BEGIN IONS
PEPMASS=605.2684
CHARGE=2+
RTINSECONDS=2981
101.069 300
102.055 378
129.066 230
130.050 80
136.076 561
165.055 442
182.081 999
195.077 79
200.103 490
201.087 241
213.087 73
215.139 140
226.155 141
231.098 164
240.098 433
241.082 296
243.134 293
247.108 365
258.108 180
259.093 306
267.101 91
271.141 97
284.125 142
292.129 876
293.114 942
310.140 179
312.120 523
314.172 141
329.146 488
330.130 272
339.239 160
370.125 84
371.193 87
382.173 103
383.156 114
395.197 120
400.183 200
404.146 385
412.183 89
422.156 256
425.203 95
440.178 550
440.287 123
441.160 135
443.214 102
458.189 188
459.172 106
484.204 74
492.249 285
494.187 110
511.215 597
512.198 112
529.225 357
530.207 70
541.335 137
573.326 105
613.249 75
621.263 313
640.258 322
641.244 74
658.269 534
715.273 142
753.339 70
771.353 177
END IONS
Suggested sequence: EEAQAEIEQY
Certainty: 99%
Molecular formula: C51H76N12O22 | Theoretical neutral mass: 1208.5197 Da | Precursor error: +2.1 ppm | Matched intensity: 72% | Bonds covered: 8 of 9 | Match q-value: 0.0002 | Species: Homo sapiens | Measured neutral mass: 1208.522 Da | Residues whose order the peaks leave open: none
Fragment matches:
a1	102.055
immonium Y	136.076
y1	182.081
int. AQ	200.103
int. EA	201.087
int. EI-CO	215.139
a2	231.098
int. EQ-H2O	240.098
b2-H2O	241.082
int. EI	243.134
int. EQ	258.108
b2	259.093
int. AQA	271.141
y2-H2O	292.129
y2-NH3	293.114
y2	310.140
b3-H2O	312.120
int. AEI	314.172
int. EAQ	329.146
b3	330.130
int. IEQ	371.193
int. EAQA	400.183
y3-NH3	422.156
b4-H2O	440.178
b4-NH3	441.160
int. AEIE	443.214
b4	458.189
b5-H2O	511.215
b5-NH3	512.198
b5	529.225
b6-H2O	640.258
b6-NH3	641.244
b6	658.269
b7-H2O	753.339
b7	771.353

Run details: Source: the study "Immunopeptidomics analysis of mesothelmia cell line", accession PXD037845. Sample origin: Homo sapiens. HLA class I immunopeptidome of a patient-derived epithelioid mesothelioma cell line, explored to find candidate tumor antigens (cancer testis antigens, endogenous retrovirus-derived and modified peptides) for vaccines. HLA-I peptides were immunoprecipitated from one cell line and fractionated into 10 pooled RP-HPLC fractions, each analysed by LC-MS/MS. Digestion: none; peptides measured without protease treatment. The peptides were measured on Orbitrap Fusion.